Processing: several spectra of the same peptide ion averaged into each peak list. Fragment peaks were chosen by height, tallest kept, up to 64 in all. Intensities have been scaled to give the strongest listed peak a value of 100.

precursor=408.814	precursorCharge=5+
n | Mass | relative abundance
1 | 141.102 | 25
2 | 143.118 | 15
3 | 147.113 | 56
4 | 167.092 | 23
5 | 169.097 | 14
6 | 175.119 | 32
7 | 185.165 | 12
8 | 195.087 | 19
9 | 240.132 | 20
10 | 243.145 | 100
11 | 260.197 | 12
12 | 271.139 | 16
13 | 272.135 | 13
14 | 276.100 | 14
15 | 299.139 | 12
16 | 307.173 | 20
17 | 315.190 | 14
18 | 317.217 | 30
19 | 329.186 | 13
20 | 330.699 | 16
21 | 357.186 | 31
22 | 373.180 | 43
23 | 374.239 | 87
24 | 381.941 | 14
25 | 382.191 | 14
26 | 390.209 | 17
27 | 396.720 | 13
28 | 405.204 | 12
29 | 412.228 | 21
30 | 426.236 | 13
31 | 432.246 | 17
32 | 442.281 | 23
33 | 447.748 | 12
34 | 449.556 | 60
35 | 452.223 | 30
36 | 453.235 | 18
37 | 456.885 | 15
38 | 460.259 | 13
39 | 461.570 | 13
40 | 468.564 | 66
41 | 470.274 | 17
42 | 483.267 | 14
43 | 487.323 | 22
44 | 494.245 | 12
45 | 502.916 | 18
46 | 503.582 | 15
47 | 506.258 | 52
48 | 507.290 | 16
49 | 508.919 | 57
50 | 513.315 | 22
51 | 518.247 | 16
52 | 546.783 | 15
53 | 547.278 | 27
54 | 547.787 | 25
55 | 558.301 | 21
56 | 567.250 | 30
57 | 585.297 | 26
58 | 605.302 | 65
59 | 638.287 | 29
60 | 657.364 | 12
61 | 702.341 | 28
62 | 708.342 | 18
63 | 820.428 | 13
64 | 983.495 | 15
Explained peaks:
147.113 y1
260.197 y2
317.217 y3
374.239 y4
487.323 y5
460.259 y9++
307.173 y9+++
461.570 y12+++
373.180 b3
271.139 b4-H2O++
Putative IDs: {"RTDK(cm)VYYHHTGHIGGIK": 0.99}
Molecular formula: C91H138N28O26
Bonds covered: 8 of 16
From protein: Large ribosomal subunit protein uL13 (rplM, P0AA10)
Residues: 69-85
Organism: Escherichia coli

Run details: Species sampled: Escherichia coli. Fragmentation was carried out by HCD.